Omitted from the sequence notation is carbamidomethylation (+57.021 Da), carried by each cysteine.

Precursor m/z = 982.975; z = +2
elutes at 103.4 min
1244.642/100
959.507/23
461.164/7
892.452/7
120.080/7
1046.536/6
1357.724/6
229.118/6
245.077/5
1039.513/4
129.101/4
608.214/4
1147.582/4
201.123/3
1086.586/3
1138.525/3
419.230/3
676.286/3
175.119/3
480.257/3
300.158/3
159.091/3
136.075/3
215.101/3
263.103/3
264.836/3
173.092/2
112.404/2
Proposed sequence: ESFDELPTSPPFSWVAR (90%)
Formula: C91H129N21O28; Backbone bonds with an ion: 6 of 16; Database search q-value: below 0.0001; Protein match: Endoplasmic reticulum oxidoreductin, putative (TGME49_300380, S8G1J8); Location: 64-80; Taxon: Toxoplasma gondii; Neutral mass: 1963.935 Da; Order not shown by the fragments: E1-E5, P10-A16
Fragment ions: y1 175.119; y8 959.507; y8(2+) 480.257; y9 1046.536; y10 1147.582; y11 1244.642; y12 1357.724; b5 608.214; b4-H2O 461.164; internal-DE 245.077; internal-FD 263.103; Imm-F 120.080; Imm-W 159.091

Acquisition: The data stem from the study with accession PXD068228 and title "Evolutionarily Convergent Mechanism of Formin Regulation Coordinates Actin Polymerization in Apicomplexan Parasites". organism=Toxoplasma gondii ME49. The sample: strain: ME49; extract: in-gel tryptic digest. Proteolysis: trypsin. The instrument in this experiment was Orbitrap Eclipse.